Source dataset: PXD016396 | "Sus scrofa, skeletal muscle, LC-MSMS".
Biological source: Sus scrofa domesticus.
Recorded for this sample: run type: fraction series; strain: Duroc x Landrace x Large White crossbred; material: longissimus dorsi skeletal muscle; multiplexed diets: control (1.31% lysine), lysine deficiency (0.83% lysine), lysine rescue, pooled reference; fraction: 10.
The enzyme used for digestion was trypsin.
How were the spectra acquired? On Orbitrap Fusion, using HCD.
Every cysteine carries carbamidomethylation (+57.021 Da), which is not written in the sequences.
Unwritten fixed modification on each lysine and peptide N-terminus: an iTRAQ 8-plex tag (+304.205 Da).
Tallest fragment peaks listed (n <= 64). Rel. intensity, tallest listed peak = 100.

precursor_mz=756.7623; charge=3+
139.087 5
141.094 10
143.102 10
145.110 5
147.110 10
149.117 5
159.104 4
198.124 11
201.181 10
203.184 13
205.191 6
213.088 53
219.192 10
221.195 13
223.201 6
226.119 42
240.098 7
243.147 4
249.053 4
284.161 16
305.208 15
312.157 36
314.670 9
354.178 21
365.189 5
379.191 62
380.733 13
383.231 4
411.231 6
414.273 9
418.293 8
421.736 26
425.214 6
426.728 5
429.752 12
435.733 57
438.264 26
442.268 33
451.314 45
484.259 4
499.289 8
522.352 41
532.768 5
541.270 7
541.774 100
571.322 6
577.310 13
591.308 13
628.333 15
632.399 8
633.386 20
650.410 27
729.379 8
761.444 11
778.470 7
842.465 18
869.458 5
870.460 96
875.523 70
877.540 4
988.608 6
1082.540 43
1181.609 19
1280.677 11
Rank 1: HGEEIPDVVLPQQAK (secure)
Formula: C87[13C]14H166N26[15N]2O30
Theoretical neutral mass: 2267.2735 Da
Intensity explained: 78%
Backbone bonds with an ion: 14 of 14
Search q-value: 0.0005
Neutral mass: 2267.265 Da
Interpreted peaks: 451.314: y1, 522.352: y2, 650.410: y3, 778.470: y4, 875.523: y5, 438.264: y5^2, 988.608: y6, 442.268: b1, 499.289: b2, 628.333: b3, 314.670: b3^2, 379.191: b4^2, 870.460: b5, 435.733: b5^2, 484.259: b6^2, 1082.540: b7, 541.774: b7^2, 1181.609: b8, 591.308: b8^2, 1280.677: b9, 632.399: y3-H2O, 633.386: y3-NH3, 761.444: y4-NH3, 429.752: y5-NH3^2, 426.728: b5-H2O^2, 532.768: b7-H2O^2, 414.273: a1, 842.465: a5, 198.124: int PQ-CO, 213.088: int PD, 226.119: int PQ, 312.157: int PDV, 354.178: int PQQ, 425.214: int PQQA